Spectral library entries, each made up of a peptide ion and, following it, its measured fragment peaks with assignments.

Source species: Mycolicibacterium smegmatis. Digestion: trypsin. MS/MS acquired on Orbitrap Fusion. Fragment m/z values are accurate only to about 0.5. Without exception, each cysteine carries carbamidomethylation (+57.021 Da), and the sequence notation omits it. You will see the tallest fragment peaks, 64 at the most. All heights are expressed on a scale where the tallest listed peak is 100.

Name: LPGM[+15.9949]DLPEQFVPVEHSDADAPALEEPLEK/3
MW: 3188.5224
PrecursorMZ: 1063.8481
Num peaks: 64
130.1 12 y1-NH3
175.2 20
183.1 31 a2
197.2 13
211.1 20 b2
243.0 11
244.2 16
258.1 20 y2-H2O
259.1 18
276.2 26 y2
302.2 23
320.1 20
326.2 15
340.2 16
353.1 14
355.2 33
371.2 17
399.1 22
415.2 16 b4
417.1 28
466.3 24
486.3 100 y4
487.4 24 y4 M+1
499.4 13
502.3 23
512.1 18
530.3 34 b5
531.2 21
551.4 17
579.4 14
597.2 16
601.3 26
602.2 14
615.4 35 y5
616.3 14 y5 M+1
625.3 12 b6-H2O
643.3 22 b6
740.9 13
742.9 12 y14++
759.2 20
811.4 16 y15++
812.4 16
840.3 11
851.4 19 b8-H2O
857.4 12 y7
858.3 17
876.6 14
922.0 13
931.7 13
964.6 14
974.3 50 y18++
998.4 13
1005.2 16
1024.1 13
1025.5 37 y9
1026.5 24 y9 M+1
1043.0 18
1096.6 12 y10
1097.7 20
1121.0 12
1131.6 15 b21++
1145.8 12
1243.6 13 b11
1274.3 37 y23++
Reliability: 99%

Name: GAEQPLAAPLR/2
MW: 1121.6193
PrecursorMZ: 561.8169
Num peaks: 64
129.1 25 b2
147.1 6
159.1 7
169.1 4
175.2 14 y1
183.3 5
196.2 7
197.1 14
199.1 4
209.2 6
211.2 4
213.0 4
214.1 6
215.2 5
224.1 4
232.2 15
237.2 4
240.1 20 b3-H2O
241.1 4
249.1 4
258.1 20 b3
275.1 6
282.1 7
296.3 14
326.1 4
328.2 4
345.3 14
346.2 6
368.2 15 b4-H2O or y3-NH3
369.3 13
385.2 12 y3
386.2 5 b4
424.3 12
439.3 4 y4-NH3
454.2 10
456.3 16 y4
457.3 4 y4 M+1
458.4 19
459.3 6
527.4 14 y5
528.4 4 y5 M+1
564.4 7
573.4 13
574.4 7
591.3 9
592.3 11
595.3 6
640.4 9 y6
674.4 12
675.4 6
691.4 4
708.4 4
720.6 4
737.5 100 y7
738.5 20 y7 M+1
789.5 4
846.5 16
847.5 9
848.5 7
865.5 5 y8
957.5 7
974.5 6
975.6 4
1073.6 4
Reliability: 99%

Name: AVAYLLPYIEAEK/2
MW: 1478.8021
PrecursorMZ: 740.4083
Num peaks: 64
120.3 16
129.2 17 y1-H2O
130.1 13
136.1 38 imm(Y)
143.1 51 a2
147.2 10 y1
157.1 8
159.1 11
169.1 13
171.1 59 b2
175.1 18
183.1 11
185.1 12
197.2 13
199.2 11
201.1 8
207.1 15
213.2 8
233.2 11
235.1 35
242.2 66 b3
243.2 8
249.1 16
261.1 25
274.2 27
277.2 18
314.2 13
334.2 11
347.2 17 y3
348.2 40
355.3 12
374.2 19
377.2 32
395.2 12
405.2 10 b4
419.2 22
425.4 10 y7++
458.2 10 y4-H2O
473.3 16
476.3 21 y4
487.2 10
503.2 18
533.4 9
546.4 12
547.5 8
574.3 20
589.4 14 y5
639.3 9
687.2 12
703.3 10
722.5 8
731.4 25 p-H2O++
752.4 8 y6
816.6 9
849.4 100 y7
850.5 33 y7 M+1
865.5 17
880.5 11
881.4 9
961.6 9
962.5 41 y8
963.5 16 y8 M+1
1075.6 18 y9
1076.6 11 y9 M+1
Reliability: 99%

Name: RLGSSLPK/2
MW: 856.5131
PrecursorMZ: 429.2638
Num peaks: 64
127.1 4
129.1 28 a1 or y1-H2O
130.1 13
141.1 6
147.1 23 y1
149.1 15
157.1 10
158.1 9
159.1 6
167.0 7
169.1 8
170.1 5
175.1 40
183.1 4
184.1 5
185.2 4
197.1 14
201.2 5
209.0 18
212.2 4
213.1 6
215.2 20
225.1 10
226.1 37 y2-H2O
227.1 9
229.1 9
241.8 7
244.2 57 y2
246.2 21
266.1 11
283.2 13
288.3 9
299.7 8
327.6 28
336.3 15
341.1 39
356.3 9
359.1 52
411.3 7
416.4 12
421.0 9
446.3 76
447.3 7
473.3 12 a5
483.3 11 b5-H2O
487.3 11
500.5 11
501.3 50 b5
502.2 10 b5 M+1
556.4 6
557.3 32
569.4 12
574.4 25
586.4 100
587.4 22
614.4 58 b6
615.4 12 b6 M+1
616.4 20
645.3 6
671.4 8
672.5 7
711.4 4 b7
728.4 6
729.5 12
Reliability: 90%

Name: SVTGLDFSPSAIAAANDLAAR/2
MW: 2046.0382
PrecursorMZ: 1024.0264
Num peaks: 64
129.2 53
136.0 32
159.1 71 a2
175.2 40 y1
183.1 28
185.2 35
187.1 54 b2
197.1 30
200.1 27
211.1 19
212.1 21
213.2 28
215.1 21
227.2 23
228.1 25 y2-H2O
229.1 42 y2-NH3
233.2 27
286.1 30
288.2 42 b3
317.0 23
327.0 32
339.3 25
340.4 24
341.2 41
369.2 20
376.2 21
387.2 34
408.2 21
413.3 19 y4-NH3
430.3 36 y4
445.5 25
458.2 27 b5
473.3 33
492.3 24
493.2 19
516.4 25
520.2 26
524.4 22
555.3 21 b6-H2O
567.3 20
585.3 23
595.4 23
611.2 27
612.2 19
617.2 25
629.4 20
659.2 23 y6
700.3 23
702.4 20 b7-H2O
775.4 20
793.4 25
830.6 22
872.5 40 y9
882.5 20
959.9 24
1009.1 21
1015.5 30 p-H2O++
1026.4 26
1056.6 22 y11
1071.7 22
1075.7 28
1240.7 100 y13
1241.7 45 y13 M+1
1327.7 27 y14
Reliability: 99%

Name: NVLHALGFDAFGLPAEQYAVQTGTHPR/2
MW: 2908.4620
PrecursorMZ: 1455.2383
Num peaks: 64
136.1 25 imm(Y)
155.1 21
175.2 64 y1
186.2 23 a2
207.1 21
209.2 28
213.2 21
272.3 40 y2
273.2 18
289.3 20
306.2 21
322.3 42
327.3 24 b3
328.2 19
329.2 21
357.2 22
373.2 28
385.3 19
409.2 20 y3
422.2 22
436.3 36 a4
447.2 25 b4-NH3
458.3 25
464.3 72 b4
465.3 24 b4 M+1
470.4 29
507.3 43 a5
521.3 24
526.3 21
535.3 100 b5
537.4 23
567.4 28 y5
574.2 21
587.3 21
588.4 19
648.3 33 b6
659.4 23
705.4 26 b7
796.5 24 y7
814.2 20
846.3 23
856.5 41
887.1 18
893.5 19
950.4 27 b9-NH3
966.4 18
967.3 23
968.3 27
974.3 24
1003.4 22
1030.4 19
1038.6 20 b10
1068.8 24
1088.5 21
1151.7 19
1152.7 24
1158.4 23
1185.7 18 b11
1242.7 23 b12
1259.1 19
1262.1 21
1275.1 19
1311.2 19
1349.0 20 y25++
Reliability: 99%